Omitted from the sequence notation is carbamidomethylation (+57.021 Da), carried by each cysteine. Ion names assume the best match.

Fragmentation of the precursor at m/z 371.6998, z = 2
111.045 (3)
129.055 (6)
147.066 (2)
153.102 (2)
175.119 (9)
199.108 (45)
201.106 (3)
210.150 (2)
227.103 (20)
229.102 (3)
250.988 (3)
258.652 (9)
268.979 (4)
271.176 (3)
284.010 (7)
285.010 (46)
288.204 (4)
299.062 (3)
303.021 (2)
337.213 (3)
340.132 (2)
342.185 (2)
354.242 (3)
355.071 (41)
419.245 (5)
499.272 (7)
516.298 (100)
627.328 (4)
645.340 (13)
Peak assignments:
m/z 175.119: y1 +R
m/z 288.204: y2 +L
m/z 419.245: y3 +M
m/z 516.298: y4 +P
m/z 258.652: y4^2
m/z 645.340: y5 +E
m/z 227.103: b2 +PE
m/z 271.176: y2-17
m/z 499.272: y4-17
m/z 627.328: y5-18
m/z 199.108: a2
m/z 201.106: internal PM-28
m/z 229.102: internal PM
m/z 342.185: internal PML
Best candidate: PEPMLR
Reliability: firm
Modified residues: none
Formula: C32H55N9O9S
Mass error: +0.9 ppm
Matched intensity: 64%
Bond coverage: 5 of 5
Source protein: Spindlin interactor and repressor of chromatin-binding protein (SPINDOC, Q9BUA3)

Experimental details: In terms of species, the sample is from Homo sapiens. Proteolytic enzyme: trypsin. Fragmented by HCD.